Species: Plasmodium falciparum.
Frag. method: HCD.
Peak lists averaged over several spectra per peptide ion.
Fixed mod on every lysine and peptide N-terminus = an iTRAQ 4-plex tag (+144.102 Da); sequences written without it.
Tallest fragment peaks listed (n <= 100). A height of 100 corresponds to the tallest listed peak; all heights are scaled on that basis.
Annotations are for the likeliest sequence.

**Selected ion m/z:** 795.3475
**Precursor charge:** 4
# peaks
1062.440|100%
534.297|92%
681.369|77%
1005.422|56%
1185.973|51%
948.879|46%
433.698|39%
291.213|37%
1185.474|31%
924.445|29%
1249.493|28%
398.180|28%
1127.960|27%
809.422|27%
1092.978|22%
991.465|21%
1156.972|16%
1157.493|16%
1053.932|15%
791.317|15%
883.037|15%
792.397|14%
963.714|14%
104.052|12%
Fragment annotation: immonium M = 104.05 | y1 = 291.21 | y4 = 681.37 | y5-NH3 = 792.40 | y5 = 809.42 | y6 = 924.45 | b15 2+ = 948.88 | b16 2+ = 1005.42 | b17-NH3 2+ = 1053.93 | b17 2+ = 1062.44 | b18 2+ = 1127.96 | y18 2+ = 1156.97 | b19 2+ = 1185.47 | b19 2+ 13C = 1185.97 | b20 2+ = 1249.49
Proposed peptide: NFQM(ox)NAEDDDNNRGDINMDQFNEK [0.90]
PTMs: oxidation on M4; Formula: C123[13C]6H196N38[15N]2O50S2; Calculated mass: 3177.3607 Da; Backbone bonds with an ion: 8 of 23